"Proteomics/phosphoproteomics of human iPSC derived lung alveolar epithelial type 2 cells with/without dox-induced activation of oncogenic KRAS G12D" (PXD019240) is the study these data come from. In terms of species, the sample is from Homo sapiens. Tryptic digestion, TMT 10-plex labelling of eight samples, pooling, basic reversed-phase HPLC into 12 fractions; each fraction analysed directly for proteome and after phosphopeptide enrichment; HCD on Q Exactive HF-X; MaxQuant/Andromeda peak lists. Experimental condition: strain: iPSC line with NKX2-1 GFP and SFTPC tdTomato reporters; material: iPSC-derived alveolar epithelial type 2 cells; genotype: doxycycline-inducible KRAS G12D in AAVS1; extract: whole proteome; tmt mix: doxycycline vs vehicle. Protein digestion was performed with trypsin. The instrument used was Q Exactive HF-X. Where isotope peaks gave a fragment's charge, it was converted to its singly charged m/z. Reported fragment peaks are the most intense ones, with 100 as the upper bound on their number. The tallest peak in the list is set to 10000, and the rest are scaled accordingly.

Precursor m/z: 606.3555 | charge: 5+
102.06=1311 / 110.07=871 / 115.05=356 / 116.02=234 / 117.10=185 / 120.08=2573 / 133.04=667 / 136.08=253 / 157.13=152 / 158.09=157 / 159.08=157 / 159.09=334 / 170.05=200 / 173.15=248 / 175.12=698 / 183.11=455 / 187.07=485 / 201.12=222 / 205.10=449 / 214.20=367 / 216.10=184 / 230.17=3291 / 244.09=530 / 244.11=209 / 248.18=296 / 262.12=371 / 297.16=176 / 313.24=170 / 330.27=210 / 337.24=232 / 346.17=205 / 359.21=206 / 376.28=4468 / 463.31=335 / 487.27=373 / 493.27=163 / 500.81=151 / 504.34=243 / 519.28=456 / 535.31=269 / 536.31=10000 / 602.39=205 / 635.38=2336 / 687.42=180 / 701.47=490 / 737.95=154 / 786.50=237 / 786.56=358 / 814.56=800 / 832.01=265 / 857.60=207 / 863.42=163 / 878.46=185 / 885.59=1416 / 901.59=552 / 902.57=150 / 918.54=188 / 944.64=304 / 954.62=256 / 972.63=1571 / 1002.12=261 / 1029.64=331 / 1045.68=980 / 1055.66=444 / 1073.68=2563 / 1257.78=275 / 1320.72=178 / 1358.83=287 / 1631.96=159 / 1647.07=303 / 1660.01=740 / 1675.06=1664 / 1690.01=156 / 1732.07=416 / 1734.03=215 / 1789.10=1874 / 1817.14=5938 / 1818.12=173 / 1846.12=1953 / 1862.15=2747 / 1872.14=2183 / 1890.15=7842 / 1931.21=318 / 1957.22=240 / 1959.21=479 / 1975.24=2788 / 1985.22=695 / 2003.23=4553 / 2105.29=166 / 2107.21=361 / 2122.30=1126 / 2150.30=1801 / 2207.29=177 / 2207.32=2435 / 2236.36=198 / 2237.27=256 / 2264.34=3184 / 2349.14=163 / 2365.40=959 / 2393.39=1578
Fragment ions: 376.28 y1 | 536.31 y2 | 635.38 y3 | 878.46 y6 | 701.47 b2 | 814.56 b3 | 885.59 b4 | 972.63 b5 | 1073.68 b6 | 1675.06 b9 | 1732.07 b10 | 1789.10 b11 | 1890.15 b12 | 2003.23 b13 | 1002.12 b13²⁺ | 2150.30 b14 | 2207.32 b15 | 2264.34 b16 | 2393.39 b17 | 519.28 y2-NH3 | 954.62 b5-H2O | 1055.66 b6-H2O | 1872.14 b12-H2O | 1985.22 b13-H2O | 786.56 a3 | 857.60 a4 | 944.64 a5 | 1045.68 a6 | 1647.07 a9 | 1862.15 a12 | 1975.24 a13 | 2122.30 a14 | 2236.36 a16 | 2365.40 a17 | 115.05 internal-GG | 159.08 internal-AS | 187.07 internal-GE | 205.10 internal-FG | 216.10 internal-GGT | 244.09 internal-GGE | 262.12 internal-FGG | 602.39 internal-PFK(tmt) | 102.06 imm(E) | 120.08 imm(F) | 133.04 imm(C(cam)) | 230.17 whole tag
Interpretation: (tmt)-NK(tmt)LASTPFK(tmt)GGTLFGGEVC(cam)K(tmt)
Reliability: 0.99
Chemical formula: C126[13C]16H231N29[15N]4O36S | Theoretical neutral mass: 3026.7398 Da | Precursor error: +0.4 ppm | Share of listed intensity explained: 77% | Backbone bonds with an ion: 16 of 19 | Source protein: Lamina-associated polypeptide 2, isoform alpha (TMPO, P42166) | Neutral mass: 3026.741 Da | Order not fixed by the main ion series: N1-K2, P7-K9